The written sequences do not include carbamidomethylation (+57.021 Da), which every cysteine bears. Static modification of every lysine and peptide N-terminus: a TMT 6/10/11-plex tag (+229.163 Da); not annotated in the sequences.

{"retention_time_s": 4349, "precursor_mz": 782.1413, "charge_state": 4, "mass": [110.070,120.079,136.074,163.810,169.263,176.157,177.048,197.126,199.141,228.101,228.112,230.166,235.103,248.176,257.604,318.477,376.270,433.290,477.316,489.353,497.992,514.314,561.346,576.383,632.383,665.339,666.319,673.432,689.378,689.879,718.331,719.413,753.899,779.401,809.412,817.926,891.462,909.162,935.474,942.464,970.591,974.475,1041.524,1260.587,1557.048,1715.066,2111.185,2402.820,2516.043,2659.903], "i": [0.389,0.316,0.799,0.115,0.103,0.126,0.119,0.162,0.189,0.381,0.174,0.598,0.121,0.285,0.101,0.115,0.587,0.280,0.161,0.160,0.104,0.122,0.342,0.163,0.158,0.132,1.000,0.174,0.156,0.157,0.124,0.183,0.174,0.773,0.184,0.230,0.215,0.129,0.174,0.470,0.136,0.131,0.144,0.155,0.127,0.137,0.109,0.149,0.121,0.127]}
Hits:
1. SAYN[Deamidated]IYVSESFQEAKDDSAQGK (prob. 0.95)
Modifications: deamidation on N4; Error: -14.3 ppm; Bond coverage: 13 of 21; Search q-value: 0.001; Measured neutral mass: 3124.536 Da; Residues the ladder does not order: S1-N4, S8-S10, A14-D17
Peak annotations: {"y1": 376.270, "y2": 433.290, "y3": 561.346, "y4": 632.383, "y5": 719.413, "y9 2+": 689.378, "y10 2+": 753.899, "y11 2+": 817.926, "y12 2+": 891.462, "b4": 666.319, "b5": 779.401, "b6": 942.464, "b7": 1041.524, "y11-NH3 2+": 809.412, "internal AY": 235.103, "F immonium": 120.079, "Y immonium": 136.074, "cleaved tag": 230.166, "y9 2+ M+1": 689.879}

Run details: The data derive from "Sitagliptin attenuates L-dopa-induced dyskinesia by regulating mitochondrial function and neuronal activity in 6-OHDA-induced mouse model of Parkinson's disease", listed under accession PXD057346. The sample analysed here came from Mus musculus. Proteolysis was carried out with trypsin. Fragment spectra were generated by HCD and measured on Orbitrap Exploris 240.